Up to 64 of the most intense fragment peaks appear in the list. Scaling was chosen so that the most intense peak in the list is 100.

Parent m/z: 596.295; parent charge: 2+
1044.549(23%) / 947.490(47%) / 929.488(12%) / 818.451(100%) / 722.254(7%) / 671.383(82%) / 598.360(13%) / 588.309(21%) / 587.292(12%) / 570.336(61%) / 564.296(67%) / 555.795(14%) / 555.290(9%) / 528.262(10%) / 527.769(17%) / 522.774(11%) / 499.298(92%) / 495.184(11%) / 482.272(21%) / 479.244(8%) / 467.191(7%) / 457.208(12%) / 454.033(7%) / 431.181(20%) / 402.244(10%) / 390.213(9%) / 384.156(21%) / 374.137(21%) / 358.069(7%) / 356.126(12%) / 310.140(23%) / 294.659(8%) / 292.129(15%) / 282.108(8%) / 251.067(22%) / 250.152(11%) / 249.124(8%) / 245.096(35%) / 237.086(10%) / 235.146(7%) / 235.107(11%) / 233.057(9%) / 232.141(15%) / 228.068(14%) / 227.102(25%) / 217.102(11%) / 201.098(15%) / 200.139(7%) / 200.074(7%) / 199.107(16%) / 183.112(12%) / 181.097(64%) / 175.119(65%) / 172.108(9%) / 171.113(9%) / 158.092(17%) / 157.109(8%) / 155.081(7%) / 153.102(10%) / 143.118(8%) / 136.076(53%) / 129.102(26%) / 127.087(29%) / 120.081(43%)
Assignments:
175.119 → y1
232.141 → y2
402.244 → y4
499.298 → y5
250.152 → y5^2+
570.336 → y6
671.383 → y7
818.451 → y8
947.490 → y9
1044.549 → y10
522.774 → y10^2+
245.096 → b2
374.137 → b3
157.109 → y1-18
158.092 → y1-17
482.272 → y5-17
929.488 → y9-18
181.097 → b2-64
310.140 → b3-64
356.126 → b3-18
457.208 → b4-64
217.102 → a2
564.296 → parent-64^2+
587.292 → parent-18^2+
127.087 → PG-28 internal
143.118 → GI-28 internal
155.081 → PG internal
171.113 → GI internal
199.107 → PE-28 internal
227.102 → PE internal
249.124 → FT internal
120.081 → immonium F
Likeliest peptide: M(+15.99)PEFTAPGIGR (near certain)
Modifications: oxidation on M1 | Theoretical neutral mass: 1190.5754 Da | Bonds covered: 9 of 10 | Organism: Echinicola pacifica | Stretches of unproven order: G8-I9

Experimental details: The proteins were cleaved with trypsin.